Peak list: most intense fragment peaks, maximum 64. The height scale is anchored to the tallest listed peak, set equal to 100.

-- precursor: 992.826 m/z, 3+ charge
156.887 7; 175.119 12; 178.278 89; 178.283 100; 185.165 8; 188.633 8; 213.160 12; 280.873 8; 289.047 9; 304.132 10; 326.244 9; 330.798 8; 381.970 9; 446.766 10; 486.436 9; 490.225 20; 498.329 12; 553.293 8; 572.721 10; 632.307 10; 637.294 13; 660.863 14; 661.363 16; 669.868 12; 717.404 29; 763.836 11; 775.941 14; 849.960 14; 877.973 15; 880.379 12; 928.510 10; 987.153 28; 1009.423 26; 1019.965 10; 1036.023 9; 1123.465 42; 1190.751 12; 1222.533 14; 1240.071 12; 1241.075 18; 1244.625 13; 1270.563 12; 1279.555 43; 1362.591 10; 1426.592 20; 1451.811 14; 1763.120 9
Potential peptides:
1. VILTAPGKNEDVTIVM[+15.9949]GVNEDQFDAER (0.99)
PTMs: oxidation on M16
Molecular formula: C127H206N34O46S
Backbone bonds with an ion: 14 of 26
Protein: Glyceraldehyde-3-phosphate dehydrogenase 2 (gapB, O34425)
Position in protein: 117-143
Neutral mass: 2975.456 Da
Ions assigned:
175.119 → y_1
490.225 → y_4
637.294 → y_5
880.379 → y_7
1009.423 → y_8
1123.465 → y_9
1222.533 → y_10
1279.555 → y_11
1426.592 → y_12
1240.071 → y_22^2+
213.160 → b_2
326.244 → b_3
498.329 → b_5
669.868 → b_13^2+
1451.811 → b_14
775.941 → b_15^2+
877.973 → b_17^2+
1362.591 → y_12-64
660.863 → b_13-18^2+
717.404 → b_14-18^2+
185.165 → a_2
987.153 → precursor-17^3+
304.132 → internal VM[+15.9949]G
661.363 → b_13-18^2+ iso1

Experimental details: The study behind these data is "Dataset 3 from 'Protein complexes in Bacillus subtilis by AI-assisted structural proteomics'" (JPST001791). Species sampled: Bacillus subtilis subsp. subtilis str. 168. Recorded for this sample: strain: 168; material: cells, soluble proteome; treatment: in-cell crosslinking with DSSO; extract: crosslinked peptides enriched by cation exchange and size exclusion chromatography. The digestion used trypsin. Measurements were performed with Orbitrap Fusion Lumos as the instrument.